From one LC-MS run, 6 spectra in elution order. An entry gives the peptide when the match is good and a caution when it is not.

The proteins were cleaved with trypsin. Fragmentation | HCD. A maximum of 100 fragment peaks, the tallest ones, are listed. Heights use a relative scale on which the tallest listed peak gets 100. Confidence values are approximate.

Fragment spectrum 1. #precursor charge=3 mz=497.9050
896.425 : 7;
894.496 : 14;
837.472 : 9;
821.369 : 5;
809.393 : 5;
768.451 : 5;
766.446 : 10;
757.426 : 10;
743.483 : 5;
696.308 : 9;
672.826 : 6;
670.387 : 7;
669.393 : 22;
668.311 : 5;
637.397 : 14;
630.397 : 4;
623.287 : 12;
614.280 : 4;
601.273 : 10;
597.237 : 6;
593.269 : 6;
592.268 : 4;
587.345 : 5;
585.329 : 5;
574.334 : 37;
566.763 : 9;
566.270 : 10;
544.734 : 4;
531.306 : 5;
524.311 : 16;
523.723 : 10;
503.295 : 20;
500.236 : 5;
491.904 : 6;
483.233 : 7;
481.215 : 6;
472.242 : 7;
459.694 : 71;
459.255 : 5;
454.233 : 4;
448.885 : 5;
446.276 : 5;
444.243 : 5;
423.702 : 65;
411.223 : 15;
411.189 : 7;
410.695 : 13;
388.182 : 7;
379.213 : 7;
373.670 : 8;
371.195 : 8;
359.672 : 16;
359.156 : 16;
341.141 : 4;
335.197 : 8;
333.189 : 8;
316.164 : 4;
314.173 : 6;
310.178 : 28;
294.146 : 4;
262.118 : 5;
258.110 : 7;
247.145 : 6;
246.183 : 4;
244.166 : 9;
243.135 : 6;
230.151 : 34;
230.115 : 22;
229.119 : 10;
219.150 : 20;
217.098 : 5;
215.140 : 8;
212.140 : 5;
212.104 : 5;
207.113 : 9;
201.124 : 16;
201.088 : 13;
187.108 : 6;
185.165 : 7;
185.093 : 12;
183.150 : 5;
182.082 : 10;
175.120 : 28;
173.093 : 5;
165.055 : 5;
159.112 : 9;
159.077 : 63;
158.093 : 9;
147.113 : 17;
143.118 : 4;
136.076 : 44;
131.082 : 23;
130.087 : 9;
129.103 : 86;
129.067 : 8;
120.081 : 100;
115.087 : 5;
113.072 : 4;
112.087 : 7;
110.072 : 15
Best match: FVIGGPHGDAGLTGR, carrying a calcium ion in place of two protons (+37.947 Da) at an undetermined site
Confidence in the match: strong, 90%
Ion assignments: imm(H) = 110.072 | imm(R-NH3) = 112.087 | imm(F) = 120.081 | y(1)-NH3 = 158.093 | y(1) = 175.120 | internal GGP = 212.104 | a(2) = 219.150 | b(2) = 247.145 | y(3)-NH3 = 316.164 | y(3) = 333.189 | y(4) = 446.276 | y(14)+++ = 448.885 | b(9)++ = 459.694 | parent-H2O+++ = 491.904 | y(5) = 503.295 | b(11)++ = 523.723 | y(6) = 574.334 | y(13)-H2O++ = 614.280 | y(13)++ = 623.287 | y(14)++ = 672.826

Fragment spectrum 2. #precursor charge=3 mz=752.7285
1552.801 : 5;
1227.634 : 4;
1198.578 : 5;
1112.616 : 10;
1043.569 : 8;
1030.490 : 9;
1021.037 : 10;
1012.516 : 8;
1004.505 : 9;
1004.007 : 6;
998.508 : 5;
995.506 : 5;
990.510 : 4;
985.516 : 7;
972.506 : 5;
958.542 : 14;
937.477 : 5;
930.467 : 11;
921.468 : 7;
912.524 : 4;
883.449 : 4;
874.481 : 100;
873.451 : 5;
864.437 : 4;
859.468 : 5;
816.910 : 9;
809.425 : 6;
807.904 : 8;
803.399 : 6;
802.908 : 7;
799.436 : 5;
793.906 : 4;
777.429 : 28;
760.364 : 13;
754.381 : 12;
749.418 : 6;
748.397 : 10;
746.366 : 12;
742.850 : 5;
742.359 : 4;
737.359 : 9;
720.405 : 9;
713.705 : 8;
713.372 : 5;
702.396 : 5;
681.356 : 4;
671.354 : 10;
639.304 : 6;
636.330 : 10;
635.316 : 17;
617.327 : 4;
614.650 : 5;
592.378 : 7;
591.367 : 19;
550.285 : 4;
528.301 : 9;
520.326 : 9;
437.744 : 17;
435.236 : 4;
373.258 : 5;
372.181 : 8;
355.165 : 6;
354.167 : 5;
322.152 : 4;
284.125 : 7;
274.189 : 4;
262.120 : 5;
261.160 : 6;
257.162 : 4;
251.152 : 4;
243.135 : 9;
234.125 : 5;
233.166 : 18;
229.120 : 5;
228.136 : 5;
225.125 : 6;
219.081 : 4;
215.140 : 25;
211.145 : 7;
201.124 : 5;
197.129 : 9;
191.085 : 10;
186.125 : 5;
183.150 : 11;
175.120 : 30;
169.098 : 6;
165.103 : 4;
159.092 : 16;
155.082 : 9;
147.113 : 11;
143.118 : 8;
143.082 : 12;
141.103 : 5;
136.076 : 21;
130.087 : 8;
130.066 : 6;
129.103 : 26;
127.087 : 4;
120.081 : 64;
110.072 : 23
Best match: IFNGSGKPIDN(+0.98)GPPILPEAYR
Confidence in the match: strong, 85%
Other candidates: something unlisted [very weak, 15%]
Ion assignments: imm(F) = 120.081 | imm(Y) = 136.076 | y(1) = 175.120 | a(2) = 233.166 | b(2) = 261.160 | y(9)++ = 528.301 | y(5) = 635.316 | b(15)-NH3++ = 746.366 | y(6) = 748.397 | b(16)-NH3++ = 802.908 | y(8) = 958.542 | y(19)++ = 998.508 | b(10)-NH3 = 1012.516 | y(10) = 1112.616 | y(11) = 1227.634 | y(14) = 1552.801

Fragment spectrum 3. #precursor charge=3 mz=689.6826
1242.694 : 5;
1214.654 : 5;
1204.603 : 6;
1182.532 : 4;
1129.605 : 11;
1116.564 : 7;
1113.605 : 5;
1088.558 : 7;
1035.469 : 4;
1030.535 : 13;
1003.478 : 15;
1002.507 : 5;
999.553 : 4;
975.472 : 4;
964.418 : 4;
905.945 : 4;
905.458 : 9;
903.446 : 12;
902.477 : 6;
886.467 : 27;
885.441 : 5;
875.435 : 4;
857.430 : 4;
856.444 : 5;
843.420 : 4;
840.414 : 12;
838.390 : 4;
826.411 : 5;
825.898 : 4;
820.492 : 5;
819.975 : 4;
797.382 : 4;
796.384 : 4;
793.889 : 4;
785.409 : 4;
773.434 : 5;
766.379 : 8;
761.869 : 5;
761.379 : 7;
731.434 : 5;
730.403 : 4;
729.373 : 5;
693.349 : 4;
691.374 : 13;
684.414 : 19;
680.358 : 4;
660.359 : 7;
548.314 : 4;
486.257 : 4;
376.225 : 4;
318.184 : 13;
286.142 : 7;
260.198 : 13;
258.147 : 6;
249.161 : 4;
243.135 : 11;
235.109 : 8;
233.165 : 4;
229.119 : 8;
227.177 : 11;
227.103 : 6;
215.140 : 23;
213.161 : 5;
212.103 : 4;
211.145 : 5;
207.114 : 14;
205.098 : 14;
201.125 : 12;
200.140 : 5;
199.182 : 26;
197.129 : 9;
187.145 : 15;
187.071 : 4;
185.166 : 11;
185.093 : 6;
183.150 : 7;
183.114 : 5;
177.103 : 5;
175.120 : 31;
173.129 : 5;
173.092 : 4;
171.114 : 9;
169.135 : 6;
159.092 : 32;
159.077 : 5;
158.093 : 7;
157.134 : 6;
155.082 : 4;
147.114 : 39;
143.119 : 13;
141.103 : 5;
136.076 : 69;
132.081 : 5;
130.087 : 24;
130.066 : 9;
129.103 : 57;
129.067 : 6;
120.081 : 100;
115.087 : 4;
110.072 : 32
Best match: FGIVEGLM(+15.99)TTVHSMTATQK
Confidence in the match: very strong, 99%
Ion assignments: imm(H) = 110.072 | imm(F) = 120.081 | y(1)-H2O = 129.103 | y(1)-NH3 = 130.087 | y(1) = 147.114 | a(2) = 177.103 | b(2) = 205.098 | y(2)-NH3 = 258.147 | internal VEG = 286.142 | b(3) = 318.184 | y(3) = 376.225 | y(5) = 548.314 | y(14)++ = 761.379 | y(7) = 766.379 | y(15)++ = 825.898 | y(16)++ = 875.435 | y(8)-H2O = 885.441 | y(8) = 903.446 | y(9) = 1002.507 | y(11) = 1204.603

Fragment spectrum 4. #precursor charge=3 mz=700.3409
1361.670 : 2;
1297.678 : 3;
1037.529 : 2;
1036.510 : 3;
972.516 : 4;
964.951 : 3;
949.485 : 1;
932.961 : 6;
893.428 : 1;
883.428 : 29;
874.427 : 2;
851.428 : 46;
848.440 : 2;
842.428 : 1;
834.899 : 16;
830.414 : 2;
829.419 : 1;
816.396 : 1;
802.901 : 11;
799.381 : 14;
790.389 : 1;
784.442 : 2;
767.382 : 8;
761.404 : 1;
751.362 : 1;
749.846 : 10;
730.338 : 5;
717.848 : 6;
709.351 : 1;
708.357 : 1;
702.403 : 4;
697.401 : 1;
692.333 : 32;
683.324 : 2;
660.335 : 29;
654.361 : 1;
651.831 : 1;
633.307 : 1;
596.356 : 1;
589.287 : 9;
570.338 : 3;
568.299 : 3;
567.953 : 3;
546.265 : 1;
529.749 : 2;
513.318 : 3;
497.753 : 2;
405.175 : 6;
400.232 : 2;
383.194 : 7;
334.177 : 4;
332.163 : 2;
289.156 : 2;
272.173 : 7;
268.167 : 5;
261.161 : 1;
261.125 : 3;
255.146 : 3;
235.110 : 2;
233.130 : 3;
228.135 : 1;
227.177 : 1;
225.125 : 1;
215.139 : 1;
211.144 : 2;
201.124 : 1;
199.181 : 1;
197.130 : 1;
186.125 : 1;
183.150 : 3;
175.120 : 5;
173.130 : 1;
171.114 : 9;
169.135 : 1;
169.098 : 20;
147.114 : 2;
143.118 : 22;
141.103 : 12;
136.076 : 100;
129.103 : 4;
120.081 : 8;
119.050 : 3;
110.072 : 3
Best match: GIYPAVDPLDSTSTM(+15.99)LQPR with a sodium ion in place of a proton (+21.982 Da) (unlocalised)
Confidence in the match: strong, 90%
Ion assignments: imm(Y) = 136.076 | internal PA-CO = 141.103 | a(2) = 143.118 | internal PA = 169.098 | b(2) = 171.114 | y(1) = 175.120 | internal PL-CO = 183.150 | internal PL = 211.144 | internal YP-CO = 233.130 | y(2)-NH3 = 255.146 | internal YP = 261.125 | internal PAV = 268.167 | y(2) = 272.173 | internal YPA = 332.163 | b(3) = 334.177 | y(3) = 400.232 | internal PAVD(+21.98) = 405.175 | y(4) = 513.318 | y(16)+++ = 589.287 | y(5)-CH4SO = 596.356 | y(6)-CH4SO = 697.401 | y(13)-CH4SO++ = 717.848 | y(13)++ = 749.846 | y(6) = 761.404 | y(14)-CH4SO++ = 767.382 | y(14)++ = 799.381 | y(15)-CH4SO++ = 802.901 | y(7)-H2O = 830.414 | y(15)++ = 834.899 | y(7) = 848.440 | y(16)-CH4SO++ = 851.428 | y(16)-H2O++ = 874.427 | y(16)++ = 883.428 | y(17)-CH4SO++ = 932.961 | y(8) = 949.485 | y(17)++ = 964.951 | y(9)-CH4SO = 972.516 | y(9) = 1036.510 | y(12)-CH4SO = 1297.678 | y(12) = 1361.670

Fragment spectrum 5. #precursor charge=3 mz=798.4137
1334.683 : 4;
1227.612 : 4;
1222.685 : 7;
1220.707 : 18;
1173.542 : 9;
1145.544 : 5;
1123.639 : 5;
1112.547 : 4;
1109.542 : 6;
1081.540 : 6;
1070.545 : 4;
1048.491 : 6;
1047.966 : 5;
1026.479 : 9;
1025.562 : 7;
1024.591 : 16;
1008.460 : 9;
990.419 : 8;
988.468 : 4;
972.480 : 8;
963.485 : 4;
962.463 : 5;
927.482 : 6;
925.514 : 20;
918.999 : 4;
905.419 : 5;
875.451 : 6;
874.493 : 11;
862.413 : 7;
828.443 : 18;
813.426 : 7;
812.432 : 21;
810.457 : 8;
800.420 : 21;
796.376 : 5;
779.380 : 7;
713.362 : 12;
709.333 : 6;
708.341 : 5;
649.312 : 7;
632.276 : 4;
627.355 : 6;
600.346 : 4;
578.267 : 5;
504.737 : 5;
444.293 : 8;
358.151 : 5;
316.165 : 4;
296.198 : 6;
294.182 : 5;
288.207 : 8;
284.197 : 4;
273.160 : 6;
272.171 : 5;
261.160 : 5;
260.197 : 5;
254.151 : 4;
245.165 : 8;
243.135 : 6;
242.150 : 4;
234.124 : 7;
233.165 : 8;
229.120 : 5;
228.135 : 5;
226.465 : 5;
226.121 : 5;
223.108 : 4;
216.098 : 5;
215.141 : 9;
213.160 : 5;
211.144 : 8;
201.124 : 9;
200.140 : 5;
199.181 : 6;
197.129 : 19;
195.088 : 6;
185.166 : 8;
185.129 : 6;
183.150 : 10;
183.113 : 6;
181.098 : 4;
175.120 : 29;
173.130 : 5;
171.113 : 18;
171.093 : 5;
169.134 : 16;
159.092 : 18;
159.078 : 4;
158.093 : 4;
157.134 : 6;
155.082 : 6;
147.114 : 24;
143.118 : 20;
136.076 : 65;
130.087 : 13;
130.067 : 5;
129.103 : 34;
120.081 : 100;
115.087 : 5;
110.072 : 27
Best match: RM(+15.99)PTFFETFPVVLVD(-18.01)GDGIVR
Confidence in the match: weak, 40%
Other candidates: RM(+15.99)PTFFETFPVVLVDGD(-18.01)GIVR [weak, 40%]; something unlisted [very weak, 20%]
Ion assignments for the first candidate: imm(F) = 120.081 | y(1)-NH3 = 158.093 | y(1) = 175.120 | internal PVV = 296.198 | y(4) = 444.293 | b(8)-H2O++ = 504.737 | b(9)-H2O++ = 578.267 | b(5) = 649.312 | y(7) = 713.362 | b(6) = 796.376 | y(8) = 812.432 | y(9) = 925.514 | b(8)-H2O = 1008.460 | y(10) = 1024.591 | b(8) = 1026.479 | b(9)-CH4SO = 1109.542 | y(11) = 1123.639 | a(9) = 1145.544 | b(9) = 1173.542 | y(12) = 1220.707

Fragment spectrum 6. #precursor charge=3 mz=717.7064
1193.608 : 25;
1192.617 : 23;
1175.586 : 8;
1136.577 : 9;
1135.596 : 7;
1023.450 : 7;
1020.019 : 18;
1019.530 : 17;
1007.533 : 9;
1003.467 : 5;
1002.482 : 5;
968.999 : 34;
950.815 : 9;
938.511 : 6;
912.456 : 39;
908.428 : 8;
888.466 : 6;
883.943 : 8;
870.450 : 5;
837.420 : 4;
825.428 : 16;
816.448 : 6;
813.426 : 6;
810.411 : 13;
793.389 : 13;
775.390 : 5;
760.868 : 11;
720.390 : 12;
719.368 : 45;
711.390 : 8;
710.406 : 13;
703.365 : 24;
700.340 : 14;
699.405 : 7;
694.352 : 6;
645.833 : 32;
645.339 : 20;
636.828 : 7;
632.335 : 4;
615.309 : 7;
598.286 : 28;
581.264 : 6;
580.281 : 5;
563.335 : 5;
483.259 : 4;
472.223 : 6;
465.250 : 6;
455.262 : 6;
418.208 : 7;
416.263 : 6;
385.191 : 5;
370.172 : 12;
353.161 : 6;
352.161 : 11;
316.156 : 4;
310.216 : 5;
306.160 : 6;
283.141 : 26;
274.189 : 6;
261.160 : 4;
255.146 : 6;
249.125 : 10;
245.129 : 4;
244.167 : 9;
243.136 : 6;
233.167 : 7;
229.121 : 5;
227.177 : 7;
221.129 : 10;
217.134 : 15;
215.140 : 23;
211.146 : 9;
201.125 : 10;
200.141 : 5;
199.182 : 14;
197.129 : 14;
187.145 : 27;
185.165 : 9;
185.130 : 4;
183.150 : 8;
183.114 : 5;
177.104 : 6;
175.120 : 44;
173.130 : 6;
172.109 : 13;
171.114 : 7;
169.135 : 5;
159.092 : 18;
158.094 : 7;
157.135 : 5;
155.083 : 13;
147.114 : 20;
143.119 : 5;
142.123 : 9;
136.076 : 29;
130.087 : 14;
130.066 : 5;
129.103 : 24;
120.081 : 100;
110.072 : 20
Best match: ITLGFVDLLRDDFVEQDR
Confidence in the match: very strong, 99%
Ion assignments: imm(F) = 120.081 | y(1)-NH3 = 158.094 | y(1) = 175.120 | a(2) = 187.145 | b(2)-H2O = 197.129 | b(2) = 215.140 | b(3)-H2O = 310.216 | y(3) = 418.208 | y(9)-H2O++ = 581.264 | y(11)-H2O++ = 694.352 | y(11)++ = 703.365 | y(12)++ = 760.868 | y(6)-H2O = 775.390 | y(6) = 793.389 | y(13)++ = 810.411 | y(14)++ = 883.943 | y(7) = 908.428 | y(15)++ = 912.456 | y(16)++ = 968.999 | y(17)++ = 1019.530 | y(8) = 1023.450